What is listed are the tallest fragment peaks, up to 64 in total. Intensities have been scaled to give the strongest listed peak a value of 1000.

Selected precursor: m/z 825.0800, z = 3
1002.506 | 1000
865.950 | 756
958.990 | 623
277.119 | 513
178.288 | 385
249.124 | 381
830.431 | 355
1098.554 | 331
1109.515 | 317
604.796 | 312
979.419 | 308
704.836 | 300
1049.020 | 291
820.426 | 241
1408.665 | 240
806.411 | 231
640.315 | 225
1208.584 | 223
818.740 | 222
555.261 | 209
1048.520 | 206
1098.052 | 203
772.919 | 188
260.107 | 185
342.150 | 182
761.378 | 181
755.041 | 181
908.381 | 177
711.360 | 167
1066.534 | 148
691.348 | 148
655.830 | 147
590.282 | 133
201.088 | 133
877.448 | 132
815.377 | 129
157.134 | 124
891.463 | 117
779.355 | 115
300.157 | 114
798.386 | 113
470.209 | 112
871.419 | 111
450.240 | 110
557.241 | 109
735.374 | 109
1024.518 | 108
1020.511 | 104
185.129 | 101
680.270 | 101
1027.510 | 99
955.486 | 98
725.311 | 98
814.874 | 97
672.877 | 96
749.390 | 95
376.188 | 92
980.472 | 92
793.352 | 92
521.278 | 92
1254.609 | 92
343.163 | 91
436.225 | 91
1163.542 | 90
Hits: {"[Gln->pyro-Glu]-QVMQSWADAEWFLNRPALAEK": "very likely"}
Calculated mass: 2472.1896 Da
Error: +11.5 ppm
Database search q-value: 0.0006
Organism: Escherichia coli
Precursor neutral mass: 2472.218 Da
What each peak is:
342.150	b3
470.209	b4
557.241	b5
672.877	y11^2+
711.360	y18^3+
725.311	b6-18
755.041	y19^3+
772.919	y13^2+
830.431	y14^2+
865.950	y15^2+
958.990	y16^2+
1002.506	y17^2+
1066.534	y18^2+

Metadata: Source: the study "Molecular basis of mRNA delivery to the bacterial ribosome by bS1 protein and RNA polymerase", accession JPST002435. The sample material stems from Escherichia coli. Recorded for this sample: fraction: peptide SEC fraction 7. The proteins had been digested by trypsin. The peptide ions were fragmented by HCD; the mass spectrometer was Orbitrap Fusion Lumos.